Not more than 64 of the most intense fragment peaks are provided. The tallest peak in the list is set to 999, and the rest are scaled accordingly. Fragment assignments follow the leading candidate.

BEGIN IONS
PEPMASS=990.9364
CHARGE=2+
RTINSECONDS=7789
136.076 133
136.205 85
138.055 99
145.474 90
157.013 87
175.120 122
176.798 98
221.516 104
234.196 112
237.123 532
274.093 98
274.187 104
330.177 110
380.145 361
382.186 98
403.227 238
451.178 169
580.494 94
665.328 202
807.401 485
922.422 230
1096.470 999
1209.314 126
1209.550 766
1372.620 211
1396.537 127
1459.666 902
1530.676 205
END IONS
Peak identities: 136.076 (immonium Y); 175.120 (y1); 237.123 (a2); 274.187 (y2); 380.145 (b3); 403.227 (y3); 451.178 (b4); 665.328 (y5); 807.401 (y7); 922.422 (y8); 1096.470 (y9); 1209.550 (y10); 1372.620 (y11); 1459.666 (y12); 1530.676 (y13)
Candidate peptides:
1. TYDAASYLC[Propionamide]DAAFDEVR (90%)
Precursor error: +0.6 ppm
Matched intensity: 81%
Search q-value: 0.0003
Protein: Lamina-associated polypeptide 2, isoforms alpha/zeta (Tmpo, Q61033)
Protein positions: 620-636
Organism: Mus musculus
Measured neutral mass: 1979.858 Da

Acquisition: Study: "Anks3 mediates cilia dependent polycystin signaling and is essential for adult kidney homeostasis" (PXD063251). This one is from Mus musculus. Sample details: strain: Pkd1 flox/flox; Pax8rtTA; TetOCre; material: primary kidney cell culture; extract: anti-Anks3 immunoprecipitate, 75 kDa gel band. Protease for the digest: trypsin. Which instrument? Q Exactive Plus.